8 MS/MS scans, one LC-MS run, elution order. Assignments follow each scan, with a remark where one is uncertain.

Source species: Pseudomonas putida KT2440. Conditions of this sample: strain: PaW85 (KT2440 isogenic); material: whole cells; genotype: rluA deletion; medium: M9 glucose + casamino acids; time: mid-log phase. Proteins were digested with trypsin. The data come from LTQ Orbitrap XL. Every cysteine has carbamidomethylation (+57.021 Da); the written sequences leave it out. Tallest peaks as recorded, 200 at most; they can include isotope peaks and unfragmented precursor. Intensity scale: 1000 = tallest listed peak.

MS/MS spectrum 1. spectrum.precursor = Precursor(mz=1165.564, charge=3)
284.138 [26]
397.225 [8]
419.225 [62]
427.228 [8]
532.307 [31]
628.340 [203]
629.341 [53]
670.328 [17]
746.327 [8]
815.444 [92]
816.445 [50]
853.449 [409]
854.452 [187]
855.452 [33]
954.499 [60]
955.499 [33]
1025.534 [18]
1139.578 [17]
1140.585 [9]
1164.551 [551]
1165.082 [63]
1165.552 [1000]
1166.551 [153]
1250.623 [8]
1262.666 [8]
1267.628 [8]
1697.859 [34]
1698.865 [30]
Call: LVMSSSTTGEGSDITLSGDSSLVQNATPGAPAQNAK selected as M+3 (0.60); other (0.40)
Measured neutral mass: 3493.670 Da (M+3 peak)
Fragment ions: 628.340 [y6]; 853.449 [y9 +PGA]; 427.228 [y9++]; 954.499 [y10 +T]; 1025.534 [y11 +A]; 1139.578 [y12 +N]; 1267.628 [y13 +Q]; 629.341 [y6 isotope]; 854.452 [y9 isotope]; 855.452 [y9 2nd isotope]; 955.499 [y10 isotope]; 1140.585 [y12 isotope]

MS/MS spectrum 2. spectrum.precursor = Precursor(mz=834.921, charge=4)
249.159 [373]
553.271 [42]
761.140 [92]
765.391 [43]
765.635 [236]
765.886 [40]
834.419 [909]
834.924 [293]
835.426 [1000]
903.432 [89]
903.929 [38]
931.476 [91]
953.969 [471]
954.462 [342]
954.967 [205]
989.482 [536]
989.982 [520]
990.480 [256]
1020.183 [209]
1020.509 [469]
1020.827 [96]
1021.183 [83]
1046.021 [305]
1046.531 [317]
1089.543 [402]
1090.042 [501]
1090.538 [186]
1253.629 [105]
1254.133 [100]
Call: YLPNGNAVTNLSLATSEQWTDKQSGQKVER selected as M+2 (0.30); YLPN(deam)GNAVTNLSLATSEQWTDKQSGQKVER selected as M+1 (0.25); other (0.45)
Measured neutral mass: 3335.655 Da (M+2 peak)
Fragment ions (top candidate): 903.432 [y15++]; 953.969 [y16++ +T]; 989.482 [y17++ +A]; 1046.021 [y18++ +L]; 1089.543 [y19++ +S]; 1253.629 [y22++ +TNL]; 1020.183 [y28+++]; 249.159 [a2]; 834.419 [parent++++]; 553.271 [int. PNGNAV]; 903.929 [y15++ isotope]; 954.462 [y16++ isotope]; 954.967 [y16++ 2nd isotope]; 989.982 [y17++ isotope]; 990.480 [y17++ 2nd isotope]; 1020.509 [y28+++ isotope]; 1046.531 [y18++ isotope]; 1090.042 [y19++ isotope]; 1090.538 [y19++ 2nd isotope]; 1254.133 [y22++ isotope]

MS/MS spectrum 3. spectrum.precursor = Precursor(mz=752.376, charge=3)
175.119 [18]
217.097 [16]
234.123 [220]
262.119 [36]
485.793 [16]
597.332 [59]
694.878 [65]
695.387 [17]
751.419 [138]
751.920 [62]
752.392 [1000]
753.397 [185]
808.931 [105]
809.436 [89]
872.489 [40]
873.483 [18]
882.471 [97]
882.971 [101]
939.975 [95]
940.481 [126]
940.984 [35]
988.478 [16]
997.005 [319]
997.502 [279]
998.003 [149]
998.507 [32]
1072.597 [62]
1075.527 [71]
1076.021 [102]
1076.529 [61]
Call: NFNDFDLTTTDRNELAVLR selected as M+1 (0.80); NFNDFDLTTTERNDLAVLR selected as M+1 (0.10)
Measured neutral mass: 2254.106 Da (M+1 peak)
Fragment ions (top candidate): 175.119 [y1 +R]; 485.793 [y8++]; 694.878 [y12++]; 808.931 [y14++ +DL]; 882.471 [y15++ +F]; 939.975 [y16++ +D]; 997.005 [y17++ +N]; 262.119 [b2 +NF]; 988.478 [y17-NH3++]; 234.123 [a2]; 809.436 [y14++ isotope]; 882.971 [y15++ isotope]; 940.481 [y16++ isotope]; 940.984 [y16++ 2nd isotope]; 997.502 [y17++ isotope]; 998.003 [y17++ 2nd isotope]; 998.507 [y17++ 3rd isotope]

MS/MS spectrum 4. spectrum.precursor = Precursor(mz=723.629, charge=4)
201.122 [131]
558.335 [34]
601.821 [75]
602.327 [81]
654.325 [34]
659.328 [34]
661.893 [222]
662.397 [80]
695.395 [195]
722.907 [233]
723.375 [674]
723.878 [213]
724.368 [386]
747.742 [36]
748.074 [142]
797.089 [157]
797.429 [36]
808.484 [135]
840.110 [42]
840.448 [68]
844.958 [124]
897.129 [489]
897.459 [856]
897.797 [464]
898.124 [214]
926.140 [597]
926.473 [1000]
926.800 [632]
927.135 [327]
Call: LSGDEFVLILRDVDDEHQLHAALQR selected as M+2 (0.90)
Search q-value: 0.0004 | Measured neutral mass: 2890.487 Da (M+2 peak)
Fragment ions: 558.335 [y5]; 695.395 [y6 +H]; 808.484 [y7 +L]; 601.821 [y10++ +EHQ]; 659.328 [y11++ +D]; 747.742 [y19+++]; 897.129 [y23+++]; 926.140 [y24+++ +S]; 201.122 [b2 +LS]; 602.327 [y10++ isotope]; 748.074 [y19+++ isotope]; 897.459 [y23+++ isotope]; 897.797 [y23+++ 2nd isotope]; 898.124 [y23+++ 3rd isotope]; 926.473 [y24+++ isotope]; 926.800 [y24+++ 2nd isotope]; 927.135 [y24+++ 3rd isotope]

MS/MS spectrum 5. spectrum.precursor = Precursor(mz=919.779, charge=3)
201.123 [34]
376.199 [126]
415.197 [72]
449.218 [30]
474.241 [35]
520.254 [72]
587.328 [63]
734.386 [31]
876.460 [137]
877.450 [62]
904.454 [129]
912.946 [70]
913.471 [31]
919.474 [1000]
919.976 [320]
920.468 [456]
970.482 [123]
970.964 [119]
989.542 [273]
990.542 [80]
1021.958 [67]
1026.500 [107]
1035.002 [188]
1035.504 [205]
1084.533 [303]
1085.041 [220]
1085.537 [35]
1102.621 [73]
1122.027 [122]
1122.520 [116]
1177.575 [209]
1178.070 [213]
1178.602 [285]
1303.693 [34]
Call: GAAGFWVEN(deam)GEIQHAVQEVTIAGNMK (0.55); GAAGFWVENGEIQHAVQ(deam)EVTIAGNMK (0.10); GAAGFWVENGEIQ(deam)HAVQEVTIAGNMK (0.10); other (0.25)
Measured neutral mass: 2756.315 Da
Fragment ions (top candidate): 449.218 [y4]; 520.254 [y5 +A]; 734.386 [y7 +TI]; 970.482 [y18++]; 1035.002 [y19++ +E]; 1084.533 [y20++ +V]; 1177.575 [y21++ +W]; 904.454 [y17-NH3++]; 201.123 [int. VT]; 415.197 [int. WVE]; 1035.504 [y19++ isotope]; 1085.041 [y20++ isotope]; 1085.537 [y20++ 2nd isotope]; 1178.070 [y21++ isotope]

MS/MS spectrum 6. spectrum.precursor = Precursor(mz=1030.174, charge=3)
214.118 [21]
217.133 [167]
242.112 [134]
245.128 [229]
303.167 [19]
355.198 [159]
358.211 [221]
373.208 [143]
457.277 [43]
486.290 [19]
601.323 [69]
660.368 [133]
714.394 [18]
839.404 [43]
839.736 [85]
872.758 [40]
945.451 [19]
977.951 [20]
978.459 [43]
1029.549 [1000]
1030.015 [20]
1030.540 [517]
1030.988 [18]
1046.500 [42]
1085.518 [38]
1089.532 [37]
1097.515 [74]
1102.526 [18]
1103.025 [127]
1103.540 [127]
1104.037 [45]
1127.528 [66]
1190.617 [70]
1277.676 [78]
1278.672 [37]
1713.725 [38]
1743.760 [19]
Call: ASTIIDLSGDEPELIREGCGDPTPFLVNA selected as M+2 (0.90)
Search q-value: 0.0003 | Measured neutral mass: 3087.500 Da (M+2 peak)
Fragment ions: 303.167 [y3 +VNA]; 660.368 [y6 +PFL]; 373.208 [b4]; 486.290 [b5 +I]; 601.323 [b6 +D]; 714.394 [b7 +L]; 1102.526 [b11]; 242.112 [b3-H2O]; 355.198 [b4-H2O]; 358.211 [int. PFL]

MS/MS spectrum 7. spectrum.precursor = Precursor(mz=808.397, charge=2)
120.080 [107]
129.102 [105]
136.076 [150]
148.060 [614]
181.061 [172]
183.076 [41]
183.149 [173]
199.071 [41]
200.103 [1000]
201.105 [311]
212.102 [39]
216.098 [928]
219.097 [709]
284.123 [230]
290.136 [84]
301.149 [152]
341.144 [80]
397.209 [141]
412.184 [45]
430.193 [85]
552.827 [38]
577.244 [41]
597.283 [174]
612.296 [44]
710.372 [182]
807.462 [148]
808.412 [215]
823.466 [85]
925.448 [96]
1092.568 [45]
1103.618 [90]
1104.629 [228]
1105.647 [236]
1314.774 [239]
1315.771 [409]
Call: SQPDALAELLEGTAAE selected as M+1 (0.90)
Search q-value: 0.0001 | Measured neutral mass: 1614.779 Da (M+1 peak)
Fragment ions: 148.060 [y1 +E]; 219.097 [y2 +A]; 290.136 [y3 +A]; 577.244 [y6 +EGT]; 216.098 [b2 +SQ]; 612.296 [b6]; 430.193 [y5-H2O]; 199.071 [b2-NH3]; 284.123 [int. PDA]; 301.149 [int. GTAA]; 341.144 [int. QPD]; 397.209 [int. PDAL]; 412.184 [int. QPDA]; 597.283 [int. PDALAE]

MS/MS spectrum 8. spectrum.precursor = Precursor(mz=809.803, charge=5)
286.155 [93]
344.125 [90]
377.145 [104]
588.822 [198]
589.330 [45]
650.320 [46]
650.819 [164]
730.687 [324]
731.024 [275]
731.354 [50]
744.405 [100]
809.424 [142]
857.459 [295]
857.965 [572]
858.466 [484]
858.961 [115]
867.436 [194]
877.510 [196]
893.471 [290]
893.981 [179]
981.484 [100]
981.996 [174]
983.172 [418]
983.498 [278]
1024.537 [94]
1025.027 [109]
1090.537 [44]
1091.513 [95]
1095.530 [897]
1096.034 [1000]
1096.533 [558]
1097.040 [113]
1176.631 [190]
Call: VSLVHIVEPMAMAFGGDVPMDLSQLQQQQFDQAKER selected as M+2 (0.60); other (0.40)
Measured neutral mass: 4043.979 Da (M+2 peak)
Fragment ions: 867.436 [y14++]; 981.484 [y16++ +DL]; 1095.530 [y18++ +PM]; 730.687 [y18+++]; 877.510 [b8]; 1176.631 [b11 +PMA]; 588.822 [b11++]; 344.125 [int. PMD]; 377.145 [int. FGGD]; 731.024 [y18+++ isotope]; 731.354 [y18+++ 2nd isotope]; 1096.034 [y18++ isotope]; 1096.533 [y18++ 2nd isotope]; 1097.040 [y18++ 3rd isotope]